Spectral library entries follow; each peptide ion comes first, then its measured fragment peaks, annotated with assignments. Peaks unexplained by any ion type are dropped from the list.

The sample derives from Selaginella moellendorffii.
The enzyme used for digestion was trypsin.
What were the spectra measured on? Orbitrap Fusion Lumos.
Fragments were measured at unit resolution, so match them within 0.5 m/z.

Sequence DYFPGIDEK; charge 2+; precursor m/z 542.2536
(251.1,18.38) "a2"
(279.1,21.40) "b2"
(403.4,13.20) "y7^2+"
(408.3,4.26) "b3-H2O"
(426.3,33.94) "b3"
(427.4,5.71) "b3 iso1"
(523.2,8.67) "b4"
(533.5,28.64) "p-H2O^2+"
(561.4,5.08) "y5"
(658.5,100.00) "y6"
(659.4,32.23) "y6 iso1"
(693.5,8.57) "b6"
(805.6,66.46) "y7"
(806.5,23.60) "y7 iso1"
Assignment confidence: very strong